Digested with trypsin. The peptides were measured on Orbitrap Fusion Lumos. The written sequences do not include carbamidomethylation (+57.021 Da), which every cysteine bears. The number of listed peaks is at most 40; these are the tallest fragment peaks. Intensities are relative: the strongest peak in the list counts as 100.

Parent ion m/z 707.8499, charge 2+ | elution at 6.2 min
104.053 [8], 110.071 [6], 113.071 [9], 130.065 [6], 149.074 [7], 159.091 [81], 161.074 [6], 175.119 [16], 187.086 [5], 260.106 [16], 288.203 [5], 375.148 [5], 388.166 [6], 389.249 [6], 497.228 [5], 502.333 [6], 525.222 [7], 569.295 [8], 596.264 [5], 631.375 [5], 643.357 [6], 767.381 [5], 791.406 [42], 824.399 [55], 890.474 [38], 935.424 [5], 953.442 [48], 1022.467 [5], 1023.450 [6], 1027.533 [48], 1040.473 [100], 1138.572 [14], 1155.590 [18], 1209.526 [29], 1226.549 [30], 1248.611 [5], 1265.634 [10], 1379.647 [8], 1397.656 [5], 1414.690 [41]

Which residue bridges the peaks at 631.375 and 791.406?
For a gap of 160.031, the match is cysteine (C) with carbamidomethylation, with residue mass 160.031.

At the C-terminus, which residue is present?
R, arginine.

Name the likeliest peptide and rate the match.
MQQHVCETIIR (99%)

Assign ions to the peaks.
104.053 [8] immonium M, 110.071 [6] immonium H, 113.071 [9] ?, 130.065 [6] ?, 149.074 [7] ?, 159.091 [81] ?, 161.074 [6] ?, 175.119 [16] y1+, 187.086 [5] ?, 260.106 [16] b2+, 288.203 [5] y2+, 375.148 [5] ?, 388.166 [6] b3+, 389.249 [6] ?, 497.228 [5] a4+, 502.333 [6] y4+, 525.222 [7] b4+, 569.295 [8] y9-H2O++, 596.264 [5] ?, 631.375 [5] y5+, 643.357 [6] ?, 767.381 [5] ?, 791.406 [42] y6+, 824.399 [55] ?, 890.474 [38] y7+, 935.424 [5] ?, 953.442 [48] ?, 1022.467 [5] ?, 1023.450 [6] ?, 1027.533 [48] y8+, 1040.473 [100] ?, 1138.572 [14] y9-NH3+, 1155.590 [18] y9+, 1209.526 [29] ?, 1226.549 [30] ?, 1248.611 [5] ?, 1265.634 [10] y10-H2O+, 1379.647 [8] ?, 1397.656 [5] ?, 1414.690 [41] prec+

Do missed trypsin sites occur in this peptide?
Missed cleavages: none.

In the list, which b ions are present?
b2, b3 and b4.